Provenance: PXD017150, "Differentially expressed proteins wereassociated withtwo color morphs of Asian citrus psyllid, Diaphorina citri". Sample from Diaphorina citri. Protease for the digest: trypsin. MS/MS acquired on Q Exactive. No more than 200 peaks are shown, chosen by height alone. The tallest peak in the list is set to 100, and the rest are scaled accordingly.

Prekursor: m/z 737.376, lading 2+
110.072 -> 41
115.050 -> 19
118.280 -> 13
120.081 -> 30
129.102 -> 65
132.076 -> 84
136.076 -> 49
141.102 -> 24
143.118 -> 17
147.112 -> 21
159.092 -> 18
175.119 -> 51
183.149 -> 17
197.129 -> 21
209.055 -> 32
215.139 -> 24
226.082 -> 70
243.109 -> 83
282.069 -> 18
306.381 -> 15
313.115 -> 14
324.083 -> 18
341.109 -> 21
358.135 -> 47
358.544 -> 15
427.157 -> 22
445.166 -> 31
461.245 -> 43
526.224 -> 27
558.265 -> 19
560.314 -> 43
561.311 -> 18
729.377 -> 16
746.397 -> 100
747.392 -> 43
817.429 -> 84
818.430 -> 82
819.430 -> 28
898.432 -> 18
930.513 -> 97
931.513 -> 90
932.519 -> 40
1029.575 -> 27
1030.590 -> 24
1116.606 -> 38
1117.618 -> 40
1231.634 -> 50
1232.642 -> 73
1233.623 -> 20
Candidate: NQDSVLAWVTNAR [0.99]
Modifications: none; Share of listed intensity explained: 63%; Cleavages seen: 9 of 12; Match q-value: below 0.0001
Assignments:
| m/z | ion |
|---|---|
| 175.119 | y1 |
| 461.245 | y4 |
| 560.314 | y5 |
| 746.397 | y6 |
| 817.429 | y7 |
| 930.513 | y8 |
| 1029.575 | y9 |
| 1116.606 | y10 |
| 1231.634 | y11 |
| 243.109 | b2 |
| 358.135 | b3 |
| 445.166 | b4 |
| 226.082 | b2-NH3 |
| 341.109 | b3-NH3 |
| 427.157 | b4-H2O |
| 526.224 | b5-H2O |
| 159.092 | Imm-W |
| 818.430 | y7 isotope |
| 819.430 | y7 2nd isotope |
| 931.513 | y8 isotope |
| 932.519 | y8 2nd isotope |
| 1117.618 | y10 isotope |
| 1232.642 | y11 isotope |